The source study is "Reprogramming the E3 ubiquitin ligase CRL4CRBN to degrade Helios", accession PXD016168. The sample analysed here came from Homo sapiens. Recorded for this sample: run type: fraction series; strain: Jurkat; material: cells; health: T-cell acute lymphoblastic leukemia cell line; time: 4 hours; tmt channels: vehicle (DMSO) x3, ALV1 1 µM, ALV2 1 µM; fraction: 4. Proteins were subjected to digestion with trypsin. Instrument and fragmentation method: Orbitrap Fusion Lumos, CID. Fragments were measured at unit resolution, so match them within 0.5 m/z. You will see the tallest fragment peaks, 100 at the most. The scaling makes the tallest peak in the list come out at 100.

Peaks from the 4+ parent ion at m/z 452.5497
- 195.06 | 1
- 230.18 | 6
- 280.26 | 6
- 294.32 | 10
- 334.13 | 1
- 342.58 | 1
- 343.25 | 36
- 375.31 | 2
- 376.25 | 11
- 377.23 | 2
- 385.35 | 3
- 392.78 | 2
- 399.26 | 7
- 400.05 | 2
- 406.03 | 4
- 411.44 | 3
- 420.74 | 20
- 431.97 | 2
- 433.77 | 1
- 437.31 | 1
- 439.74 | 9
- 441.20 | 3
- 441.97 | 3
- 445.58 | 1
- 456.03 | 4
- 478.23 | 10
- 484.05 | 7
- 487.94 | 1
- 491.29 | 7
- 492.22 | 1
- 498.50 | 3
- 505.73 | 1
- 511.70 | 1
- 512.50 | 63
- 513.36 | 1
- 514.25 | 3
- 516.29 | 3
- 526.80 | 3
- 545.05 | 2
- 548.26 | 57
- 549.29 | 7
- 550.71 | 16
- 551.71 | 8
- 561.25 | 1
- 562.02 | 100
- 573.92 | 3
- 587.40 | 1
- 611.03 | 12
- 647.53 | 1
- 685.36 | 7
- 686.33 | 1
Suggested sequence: (+229.16)-K(+229.16)PILLVHGDK(+229.16)
Match confidence: 0.99
PTMs: a TMT 6/10/11-plex tag on the N-terminus, a TMT 6/10/11-plex tag on K1 and a TMT 6/10/11-plex tag on K10
Formula: C76[13C]12H150N17[15N]3O19
Calculated monoisotopic mass: 1806.1700 Da
Precursor mass error: -0.2 ppm
Share of listed intensity explained: 69%
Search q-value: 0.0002
Taxon: Homo sapiens
Precursor neutral mass: 1806.170 Da
What each peak is: 376.25 [y1+ +K(+229.16)], 491.29 [y2+ +D], 548.26 [y3+ +G], 685.36 [y4+ +H], 392.78 [y5++ +V], 611.03 [y9++], 294.32 [b1++ +(+229.16)-K(+229.16)], 512.50 [b5++], 562.02 [b6++ +V], 420.74 [b7+++ +H], 439.74 [b8+++ +G], 478.23 [b9+++ +D], 377.23 [y1+ 13C], 492.22 [y2+ 13C], 549.29 [y3+ 13C], 686.33 [y4+ 13C]